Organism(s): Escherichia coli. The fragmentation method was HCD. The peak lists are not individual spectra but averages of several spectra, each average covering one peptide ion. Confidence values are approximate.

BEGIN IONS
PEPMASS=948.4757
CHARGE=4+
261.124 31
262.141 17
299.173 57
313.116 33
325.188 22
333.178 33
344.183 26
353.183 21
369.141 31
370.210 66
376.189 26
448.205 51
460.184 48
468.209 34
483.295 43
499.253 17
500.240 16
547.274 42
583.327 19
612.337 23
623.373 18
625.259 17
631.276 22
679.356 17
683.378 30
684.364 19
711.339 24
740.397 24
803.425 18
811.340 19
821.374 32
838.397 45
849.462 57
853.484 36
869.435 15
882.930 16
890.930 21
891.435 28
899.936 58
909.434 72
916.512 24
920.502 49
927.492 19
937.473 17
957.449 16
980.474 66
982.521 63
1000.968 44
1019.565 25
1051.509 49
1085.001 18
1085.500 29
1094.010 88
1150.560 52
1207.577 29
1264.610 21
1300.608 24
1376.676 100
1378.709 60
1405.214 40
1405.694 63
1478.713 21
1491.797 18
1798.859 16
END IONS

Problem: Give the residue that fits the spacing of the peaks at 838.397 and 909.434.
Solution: The distance between the peaks is 71.037, which fits the residue mass of alanine (A), 71.037.

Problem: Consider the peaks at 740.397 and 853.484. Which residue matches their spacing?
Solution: The spacing of 113.087 matches leucine or isoleucine (L/I), whose residue mass is 113.084.

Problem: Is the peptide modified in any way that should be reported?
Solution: Negative.

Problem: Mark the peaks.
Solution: y2 262.141; b3 299.173; y3 333.178; b4-NH3 353.183; b4 370.210; y4 448.205; b5 483.295; y5 547.274; b6 612.337; int PLADLL 623.373; b7 683.378; b8 740.397; y7-NH3 821.374; y7 838.397; b9 853.484; y17-H2O(2+) 890.930; y17-H2O(2+)+i 891.435; y17(2+) 899.936; y8 909.434; y18(2+) 957.449; y9 980.474; b10 982.521; y19(2+) 1000.968; y10 1051.509; y20-H2O(2+) 1085.001; y20-NH3(2+) 1085.500; y20(2+) 1094.010; y23(2+) 1264.610; y13 1376.676; b15 1491.797; y17 1798.859

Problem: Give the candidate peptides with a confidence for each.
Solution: GQIAIEAGLEPLADLLWSDPSHTPEVAAAQYVDADK
Chance of being right: 0.99
Could also be: -

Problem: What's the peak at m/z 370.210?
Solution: m/z 370.210 represents b4, namely the first 4 residues (GQIA), charge 1+.

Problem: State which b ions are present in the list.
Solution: b3, b4, b5, b6, b7, b8, b9, b10 and b15.

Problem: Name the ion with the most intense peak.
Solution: The identity of the m/z 1376.676 peak is y13: the last 13 residues (PEVAAAQYVDADK), charge 1+.

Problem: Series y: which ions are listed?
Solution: y2, y3, y4, y5, y7, y8, y9, y10, y13, y17, y18, y19, y20 and y23.